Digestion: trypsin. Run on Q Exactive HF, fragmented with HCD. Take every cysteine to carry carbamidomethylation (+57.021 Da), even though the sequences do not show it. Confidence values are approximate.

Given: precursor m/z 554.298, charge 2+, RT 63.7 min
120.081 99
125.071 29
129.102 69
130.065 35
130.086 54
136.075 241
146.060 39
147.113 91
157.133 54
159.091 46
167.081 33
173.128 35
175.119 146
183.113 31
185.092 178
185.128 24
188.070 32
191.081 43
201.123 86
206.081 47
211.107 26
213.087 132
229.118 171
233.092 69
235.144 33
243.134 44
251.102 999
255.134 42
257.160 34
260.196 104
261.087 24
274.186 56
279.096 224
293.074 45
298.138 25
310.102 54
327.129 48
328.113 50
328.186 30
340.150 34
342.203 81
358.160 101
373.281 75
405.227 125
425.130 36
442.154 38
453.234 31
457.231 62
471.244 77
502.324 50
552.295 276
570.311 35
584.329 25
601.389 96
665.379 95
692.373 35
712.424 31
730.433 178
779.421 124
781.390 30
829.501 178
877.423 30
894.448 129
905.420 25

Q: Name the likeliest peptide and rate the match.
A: DYVEVELLK (99%)

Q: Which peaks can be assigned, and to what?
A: 147.113: y1; 260.196: y2; 373.281: y3; 502.324: y4; 601.389: y5; 730.433: y6; 829.501: y7; 279.096: b2; 129.102: y1-H2O; 130.086: y1-NH3; 712.424: y6-H2O; 261.087: b2-H2O; 251.102: a2; 201.123: internal-VE-CO; 211.107: internal-VE-H2O; 229.118: internal-VE; 243.134: internal-EL; 328.186: internal-VEV; 340.150: internal-EVE-H2O; 342.203: internal-VEL; 358.160: internal-EVE; 457.231: internal-VEVE; 471.244: internal-EVEL; 136.075: Y immonium

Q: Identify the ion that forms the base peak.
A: The signal at m/z 251.102 is annotated a2: the first 2 residues (DY), charge 1+, minus CO.

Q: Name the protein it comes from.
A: Tektin-4 (Tekt4, Q149S1), residues 170 to 178.